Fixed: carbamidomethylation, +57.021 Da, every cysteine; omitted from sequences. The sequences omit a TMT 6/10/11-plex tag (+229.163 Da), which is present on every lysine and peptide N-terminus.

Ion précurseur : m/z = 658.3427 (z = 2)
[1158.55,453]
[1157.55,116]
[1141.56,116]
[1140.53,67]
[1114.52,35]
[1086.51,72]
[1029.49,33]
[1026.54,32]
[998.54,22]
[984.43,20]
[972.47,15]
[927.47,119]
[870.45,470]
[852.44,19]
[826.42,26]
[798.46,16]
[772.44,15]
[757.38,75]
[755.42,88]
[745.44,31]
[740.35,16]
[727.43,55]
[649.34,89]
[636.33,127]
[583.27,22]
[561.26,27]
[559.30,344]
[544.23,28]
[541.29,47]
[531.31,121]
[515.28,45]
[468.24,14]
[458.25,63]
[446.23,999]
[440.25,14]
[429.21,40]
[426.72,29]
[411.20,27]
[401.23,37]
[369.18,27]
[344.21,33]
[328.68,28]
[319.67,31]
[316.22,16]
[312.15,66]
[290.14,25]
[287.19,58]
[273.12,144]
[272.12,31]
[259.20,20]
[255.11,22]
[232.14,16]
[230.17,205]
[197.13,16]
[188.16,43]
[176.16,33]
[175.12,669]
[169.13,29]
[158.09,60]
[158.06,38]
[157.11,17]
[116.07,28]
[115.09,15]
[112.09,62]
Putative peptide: GGGGTPVDGVDR
Conf.: 0.99
Also possible: none in contention
Modified residues: only the fixed ones; Chemical formula: C51[13C]4H91N16[15N]O20; Calculated monoisotopic mass: 1314.6731 Da; Precursor error: -1.7 ppm; Explained intensity: 77%; Backbone bonds with an ion: 10 of 11; Source protein: Phospholipase A2-like central domain-containing protein (NEMVEDRAFT_v1g39271, A7RYD7); Position in protein: 27-38; Taxon: Nematostella vectensis
Identified fragments:
[1158.55,453] unknown
[1157.55,116] unknown
[1141.56,116] b11+
[1140.53,67] unknown
[1114.52,35] unknown
[1086.51,72] unknown
[1029.49,33] y11+
[1026.54,32] b10+
[998.54,22] a10+
[984.43,20] unknown
[972.47,15] y10+
[927.47,119] b9+
[870.45,470] b8+
[852.44,19] b8-H2O+
[826.42,26] unknown
[798.46,16] unknown
[772.44,15] unknown
[757.38,75] y7+
[755.42,88] b7+
[745.44,31] unknown
[740.35,16] y7-NH3+
[727.43,55] a7+
[649.34,89] precursor-H2O++
[636.33,127] unknown
[583.27,22] int. PVDGVD
[561.26,27] y5+
[559.30,344] b5+
[544.23,28] y5-NH3+
[541.29,47] b5-H2O+
[531.31,121] a5+
[515.28,45] unknown
[468.24,14] int. PVDGV
[458.25,63] b4+
[446.23,999] y4+
[440.25,14] b4-H2O+
[429.21,40] y4-NH3+
[426.72,29] unknown
[411.20,27] unknown
[401.23,37] b3+
[369.18,27] int. PVDG
[344.21,33] b2+
[328.68,28] unknown
[319.67,31] unknown
[316.22,16] a2+
[312.15,66] int. PVD
[290.14,25] y2+
[287.19,58] b1+
[273.12,144] y2-NH3+
[272.12,31] int. VDG
[259.20,20] a1+
[255.11,22] unknown
[232.14,16] unknown
[230.17,205] intact tag
[197.13,16] int. PV
[188.16,43] unknown
[176.16,33] unknown
[175.12,669] y1+
[169.13,29] int. PV-CO
[158.09,60] y1-NH3+
[158.06,38] unknown
[157.11,17] y1-H2O+
[116.07,28] unknown
[115.09,15] unknown
[112.09,62] imm. R-NH3

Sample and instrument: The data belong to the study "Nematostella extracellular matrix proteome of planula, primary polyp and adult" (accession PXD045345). Sample organism: Nematostella vectensis. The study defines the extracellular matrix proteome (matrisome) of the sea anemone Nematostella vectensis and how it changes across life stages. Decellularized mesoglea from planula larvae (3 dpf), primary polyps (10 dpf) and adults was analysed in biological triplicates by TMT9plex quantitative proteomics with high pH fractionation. Sample conditions: material: decellularized mesoglea (extracellular matrix). Protease for the digest: trypsin. Analysis was carried out on Q Exactive.